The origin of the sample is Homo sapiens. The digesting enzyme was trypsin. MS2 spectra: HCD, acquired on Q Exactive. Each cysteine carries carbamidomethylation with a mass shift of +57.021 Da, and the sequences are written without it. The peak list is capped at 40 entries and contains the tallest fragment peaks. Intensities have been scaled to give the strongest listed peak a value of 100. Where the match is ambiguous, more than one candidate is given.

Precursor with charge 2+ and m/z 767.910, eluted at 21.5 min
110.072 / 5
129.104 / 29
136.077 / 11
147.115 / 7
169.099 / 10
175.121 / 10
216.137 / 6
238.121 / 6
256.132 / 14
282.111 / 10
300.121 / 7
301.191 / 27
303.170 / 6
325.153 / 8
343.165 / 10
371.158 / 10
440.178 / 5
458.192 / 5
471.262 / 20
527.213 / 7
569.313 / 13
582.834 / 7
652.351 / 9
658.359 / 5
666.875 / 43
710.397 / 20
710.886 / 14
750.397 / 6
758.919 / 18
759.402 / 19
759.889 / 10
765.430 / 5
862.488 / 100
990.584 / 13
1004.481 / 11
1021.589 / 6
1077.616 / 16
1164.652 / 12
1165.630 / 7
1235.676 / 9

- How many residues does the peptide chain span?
  14 residues in total.

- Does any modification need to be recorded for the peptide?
  No.

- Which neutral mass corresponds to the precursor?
  From (m/z − 1.00728) × 2 we get 1533.805 Da.

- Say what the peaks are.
  imm. Y (136.08); int(PA) (169.10); y1 (175.12); int(SK) (216.14); int(SPA-H2O) (238.12); int(SPA) (256.13); b3-H2O (282.11); b3 (300.12); int(SSK) (303.17); a4 (343.17); b4 (371.16); b5-H2O (440.18); b5 (458.19); int(PASSK) (471.26); b6-H2O (527.21); y10²⁺ (582.83); y5 (652.35); y12-NH3²⁺ (658.36); y12²⁺ (666.88); y13²⁺ (710.40); prec-NH3²⁺ (759.40); y6 (765.43); y7 (862.49); y8 (990.58); y9 (1077.62); y10 (1164.65); y11 (1235.68)

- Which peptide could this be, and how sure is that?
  {"DSPASSKPISINYR": 0.99}